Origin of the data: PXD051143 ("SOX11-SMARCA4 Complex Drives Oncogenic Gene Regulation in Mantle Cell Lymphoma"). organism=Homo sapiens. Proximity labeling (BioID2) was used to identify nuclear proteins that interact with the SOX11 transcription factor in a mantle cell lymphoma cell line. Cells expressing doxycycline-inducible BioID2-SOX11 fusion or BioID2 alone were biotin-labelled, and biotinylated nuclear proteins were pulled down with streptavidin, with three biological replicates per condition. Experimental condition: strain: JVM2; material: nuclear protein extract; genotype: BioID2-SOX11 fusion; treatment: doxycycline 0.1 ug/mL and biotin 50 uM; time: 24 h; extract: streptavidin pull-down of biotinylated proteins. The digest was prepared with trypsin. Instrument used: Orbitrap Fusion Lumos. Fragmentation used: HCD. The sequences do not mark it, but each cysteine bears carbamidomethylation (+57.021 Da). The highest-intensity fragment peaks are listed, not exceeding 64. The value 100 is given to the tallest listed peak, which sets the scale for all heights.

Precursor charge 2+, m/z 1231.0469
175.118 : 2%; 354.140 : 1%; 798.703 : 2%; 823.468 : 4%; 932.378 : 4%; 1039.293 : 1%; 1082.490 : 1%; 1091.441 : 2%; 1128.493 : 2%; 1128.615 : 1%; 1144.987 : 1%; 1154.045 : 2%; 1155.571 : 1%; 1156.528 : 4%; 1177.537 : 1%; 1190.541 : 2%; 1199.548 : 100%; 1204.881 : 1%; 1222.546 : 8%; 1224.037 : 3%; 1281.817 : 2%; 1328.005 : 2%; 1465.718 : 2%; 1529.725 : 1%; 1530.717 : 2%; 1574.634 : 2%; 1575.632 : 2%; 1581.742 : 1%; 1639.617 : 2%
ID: IRCEEEDVEM(+15.99)SEDAYTVLTR (toss-up)
Measured neutral mass: 2460.079 Da
Marked peaks:
ion	m/z
y1	175.118
y7	823.468
b7	932.378
prec-NH3(2+)	1222.546
y13-CH4SO	1465.718
y13	1529.725
y13+i	1530.717
b13-CH4SO	1574.634
b13-CH4SO+i	1575.632